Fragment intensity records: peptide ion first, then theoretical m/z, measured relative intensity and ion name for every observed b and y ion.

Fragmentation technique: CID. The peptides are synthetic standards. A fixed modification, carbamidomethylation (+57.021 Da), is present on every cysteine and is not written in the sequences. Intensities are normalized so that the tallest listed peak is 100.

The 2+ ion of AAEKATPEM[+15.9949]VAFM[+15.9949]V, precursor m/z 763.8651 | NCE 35
265.122 9 y(2)
400.219 3 b(4)
412.190 17 y(3)
471.256 6 b(5)
473.221 3 b(9)^2+
483.227 9 y(4)
522.755 1 b(10)^2+
558.274 4 b(11)^2+
572.304 73 b(6)
582.296 6 y(5)
631.808 14 b(12)^2+
669.357 4 b(7)
692.828 5 y(12)^2+
705.326 78 b(13)^2+
729.331 5 y(6)
798.399 4 b(8)
858.374 2 y(7)
945.435 9 b(9)
955.426 100 y(8)
1044.503 26 b(10)
1056.474 9 y(9)
1115.540 33 b(11)
1127.511 4 y(10)
1262.609 29 b(12)

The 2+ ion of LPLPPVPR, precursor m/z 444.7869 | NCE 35
211.144 28 b(2)
272.172 3 y(2)
283.176 53 y(5)^2+
324.228 34 b(3)
339.719 19 y(6)^2+
388.245 33 y(7)^2+
421.281 2 b(4)
468.293 21 y(4)
565.346 100 y(5)
617.402 2 b(6)
678.430 25 y(6)
775.482 2 y(7)

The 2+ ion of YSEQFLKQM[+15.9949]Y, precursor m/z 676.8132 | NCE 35
251.103 4 b(2)
329.117 14 y(2)
380.145 4 b(3)
423.215 3 y(6)^2+
457.175 19 y(3)
487.244 2 y(7)^2+
508.204 16 b(4)
512.759 13 b(8)^2+
551.766 8 y(8)^2+
585.270 100 y(4)
586.276 75 b(9)^2+
595.282 10 y(9)^2+
655.272 25 b(5)
698.354 54 y(5)
768.356 55 b(6)
845.423 40 y(6)
896.451 19 b(7)
973.481 12 y(7)
1024.510 22 b(8)
1102.524 7 y(8)
1171.545 4 b(9)
1189.556 3 y(9)

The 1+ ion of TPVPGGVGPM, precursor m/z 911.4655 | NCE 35
304.133 2 y(3)
460.222 1 y(5)
509.272 2 b(6)
608.340 16 b(7)
614.297 100 y(7)
665.362 6 b(8)
713.365 13 y(8)
762.414 2 b(9)
810.418 1 y(9)

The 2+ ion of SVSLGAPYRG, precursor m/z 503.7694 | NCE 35
187.108 18 b(2)
274.140 10 b(3)
367.203 2 y(7)^2+
387.224 11 b(4)
395.204 6 y(3)
410.719 38 y(8)^2+
444.245 10 b(5)
460.253 2 y(9)^2+
466.253 12 b(9)^2+
492.257 86 y(4)
515.282 14 b(6)
563.294 28 y(5)
620.315 100 y(6)
733.399 12 y(7)
820.431 57 y(8)

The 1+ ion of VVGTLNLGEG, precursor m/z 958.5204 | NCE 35
357.213 2 b(4)
375.187 4 y(4)
470.297 9 b(5)
489.230 25 y(5)
584.340 30 b(6)
602.314 12 y(6)
697.424 100 b(7)
703.362 7 y(7)
754.446 21 b(8)
760.384 59 y(8)
859.452 5 y(9)
883.488 93 b(9)

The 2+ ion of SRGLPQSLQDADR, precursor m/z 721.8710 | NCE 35
244.140 5 b(2)
290.146 2 y(2)
301.162 4 b(3)
361.183 53 y(3)
414.246 12 b(4)
466.725 1 y(8)^2+
476.210 5 y(4)
484.270 1 b(9)^2+
511.299 2 b(5)
515.252 9 y(9)^2+
541.783 2 b(10)^2+
571.794 2 y(10)^2+
577.302 2 b(11)^2+
600.304 1 y(11)^2+
604.269 4 y(5)
634.815 2 b(12)^2+
639.357 9 b(6)
678.355 10 y(12)^2+
717.353 1 y(6)
804.385 12 y(7)
839.473 8 b(8)
932.443 3 y(8)
967.532 10 b(9)
1029.496 44 y(9)
1082.559 100 b(10)
1142.580 3 y(10)
1153.596 4 b(11)
1199.601 20 y(11)
1268.623 56 b(12)

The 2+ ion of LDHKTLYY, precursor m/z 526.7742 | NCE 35
182.081 28 y(1)
229.118 10 b(2)
298.164 3 b(5)^2+
344.189 4 y(5)^2+
345.145 28 y(2)
366.177 9 b(3)
412.719 88 y(6)^2+
436.237 100 b(7)^2+
458.229 3 y(3)
470.232 25 y(7)^2+
494.272 12 b(4)
595.320 3 b(5)
687.371 14 y(5)
708.404 16 b(6)
824.430 20 y(6)
871.467 46 b(7)
939.457 6 y(7)

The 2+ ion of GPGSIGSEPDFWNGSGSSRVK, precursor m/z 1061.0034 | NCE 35
633.368 4 y(6)
685.315 13 b(8)
718.849 13 y(13)^2+
720.400 4 y(7)
777.421 22 y(8)
782.368 9 b(9)
826.887 4 y(15)^2+
855.398 22 y(16)^2+
891.464 26 y(9)
897.395 30 b(10)
911.940 26 y(17)^2+
938.416 9 b(19)^2+
955.456 17 y(18)^2+
983.966 30 y(19)^2+
987.951 30 b(20)^2+
1032.493 30 y(20)^2+
1044.463 13 b(11)
1077.544 22 y(10)
1224.612 74 y(11)
1339.639 9 y(12)
1344.585 4 b(13)
1436.692 100 y(13)
1565.734 9 y(14)
1652.766 13 y(15)
1709.788 30 y(16)